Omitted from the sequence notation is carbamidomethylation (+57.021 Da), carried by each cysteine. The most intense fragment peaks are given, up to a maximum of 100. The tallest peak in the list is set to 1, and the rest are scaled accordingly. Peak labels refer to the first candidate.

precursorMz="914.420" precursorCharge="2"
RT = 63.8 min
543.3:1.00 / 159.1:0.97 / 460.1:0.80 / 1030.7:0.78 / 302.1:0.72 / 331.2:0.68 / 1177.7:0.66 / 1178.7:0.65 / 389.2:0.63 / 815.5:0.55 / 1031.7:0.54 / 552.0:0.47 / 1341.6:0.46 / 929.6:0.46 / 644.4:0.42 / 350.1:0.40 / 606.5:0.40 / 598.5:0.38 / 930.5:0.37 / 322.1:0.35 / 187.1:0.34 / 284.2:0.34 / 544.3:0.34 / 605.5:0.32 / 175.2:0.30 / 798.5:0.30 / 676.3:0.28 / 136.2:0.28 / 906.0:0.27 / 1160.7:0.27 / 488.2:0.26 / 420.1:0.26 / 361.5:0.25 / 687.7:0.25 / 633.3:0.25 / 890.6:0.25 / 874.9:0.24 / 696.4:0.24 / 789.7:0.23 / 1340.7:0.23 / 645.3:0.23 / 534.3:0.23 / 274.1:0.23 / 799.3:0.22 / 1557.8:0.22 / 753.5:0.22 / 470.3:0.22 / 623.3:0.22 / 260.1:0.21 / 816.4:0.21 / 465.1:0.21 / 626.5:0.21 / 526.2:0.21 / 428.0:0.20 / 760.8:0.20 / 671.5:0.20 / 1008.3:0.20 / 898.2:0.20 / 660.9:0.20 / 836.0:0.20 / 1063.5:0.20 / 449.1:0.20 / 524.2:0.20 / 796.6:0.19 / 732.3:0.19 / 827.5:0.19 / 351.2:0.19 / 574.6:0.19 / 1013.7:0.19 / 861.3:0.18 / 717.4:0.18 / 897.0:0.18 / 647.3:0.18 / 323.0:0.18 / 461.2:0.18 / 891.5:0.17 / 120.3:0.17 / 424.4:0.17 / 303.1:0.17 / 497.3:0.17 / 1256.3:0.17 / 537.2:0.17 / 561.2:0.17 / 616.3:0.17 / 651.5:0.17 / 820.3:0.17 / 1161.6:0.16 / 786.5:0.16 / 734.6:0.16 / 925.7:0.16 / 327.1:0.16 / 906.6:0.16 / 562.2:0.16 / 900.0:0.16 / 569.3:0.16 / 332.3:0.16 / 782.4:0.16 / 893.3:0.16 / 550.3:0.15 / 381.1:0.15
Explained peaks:
m/z 175.2: y1 +R
m/z 331.2: y3 +GV
m/z 543.3: y5 +PD
m/z 644.4: y6 +T
m/z 815.5: y8 +GN
m/z 929.6: y9 +N
m/z 1030.7: y10 +T
m/z 1177.7: y11 +F
m/z 1340.7: y12 +Y
m/z 187.1: b2 +VS
m/z 302.1: b3 +D
m/z 488.2: b4 +W
m/z 651.5: b5 +Y
m/z 798.5: b6 +F
m/z 626.5: y6-H2O
m/z 284.2: b3-H2O
m/z 470.3: b4-H2O
m/z 633.3: b5-H2O
m/z 623.3: a5
m/z 274.1: y2 or a3
m/z 1013.7: b8 or y10-NH3
m/z 120.3: imm. F
m/z 136.2: imm. Y
m/z 544.3: y5 13C
m/z 645.3: y6 13C
m/z 816.4: y8 13C
m/z 1031.7: y10 13C
Plausible peptides: {"VSDWYFTNGNTPDGVR": "99%"}
Calculated monoisotopic mass: 1826.8224 Da | Matched intensity: 36% | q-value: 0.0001 | Protein: Dimethyl sulfone monooxygenase SfnG (sfnG, A0AAX3WDQ0) | Location: 207-222 | Protein's organism: Methylorubrum extorquens | Observed mass: 1826.825 Da

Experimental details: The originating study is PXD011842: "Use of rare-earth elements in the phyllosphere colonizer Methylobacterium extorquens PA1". The sample was taken from Methylorubrum extorquens PA1. Experimental condition: strain: PA1; material: bacterial cells; setting: in planta (Arabidopsis thaliana phyllosphere). Proteins were proteolysed with trypsin. The fragmentation method was HCD, and the measurements were made on Orbitrap Fusion. MS2 resolution: low (0.5 m/z tolerance).